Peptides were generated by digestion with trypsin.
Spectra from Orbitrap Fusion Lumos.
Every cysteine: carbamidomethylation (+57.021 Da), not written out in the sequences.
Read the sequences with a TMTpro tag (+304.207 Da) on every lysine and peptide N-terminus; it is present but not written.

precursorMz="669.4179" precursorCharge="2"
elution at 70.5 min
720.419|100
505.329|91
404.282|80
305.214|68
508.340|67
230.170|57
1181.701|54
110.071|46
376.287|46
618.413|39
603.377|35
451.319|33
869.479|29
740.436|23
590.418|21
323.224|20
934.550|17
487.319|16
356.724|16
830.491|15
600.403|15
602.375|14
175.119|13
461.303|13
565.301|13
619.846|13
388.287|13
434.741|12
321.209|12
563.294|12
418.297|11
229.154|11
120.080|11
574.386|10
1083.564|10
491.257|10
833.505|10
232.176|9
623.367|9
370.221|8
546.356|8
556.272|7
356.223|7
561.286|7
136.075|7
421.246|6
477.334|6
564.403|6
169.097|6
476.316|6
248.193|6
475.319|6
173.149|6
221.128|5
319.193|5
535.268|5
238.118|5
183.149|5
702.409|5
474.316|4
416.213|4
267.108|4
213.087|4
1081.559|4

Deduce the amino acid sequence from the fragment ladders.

With a charge of 2+, the precursor at m/z 669.4179 amounts to 1336.821 Da as a neutral molecule.

y ladder (C-terminus first), start = water + proton (19.018):
y1 451.319: +432.301 = K(+304.21)
y2 508.340: +57.021 = G
y3 623.367: +115.027 = D
y4 720.419: +97.052 = P
y5 833.505: +113.086 = L/I
y6 934.550: +101.045 = T
Step from the final y ion to the whole peptide (MH+): 403.28 = V with the terminal +304.21

Stepping through the b ions from the N-terminus, beginning from a proton (1.007):
b1 404.282: +403.275 = V with the terminal +304.21
b2 505.329: +101.047 = T
b3 618.413: +113.084 = L/I
b5 830.491: +212.078 = a gap (could be D + P, in either order)
Mass difference, last b ion to MH+ minus H2O: 489.33 = a gap (could be G + K(+304.21), in either order)

VTLPDGK matches; calculated mass 1336.821 Da. The ladders do not distinguish L from I.

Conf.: 99%
Fragment ions: 720.419: y4; 505.329: b2; 404.282: b1; 305.214: tag ion; 508.340: y2; 376.287: a1; 618.413: b3; 451.319: y1; 590.418: a3; 934.550: y6; 487.319: b2-H2O; 830.491: b5; 600.403: b3-H2O; 833.505: y5; 623.367: y3; 477.334: a2; 702.409: y4-H2O; 213.087: int PD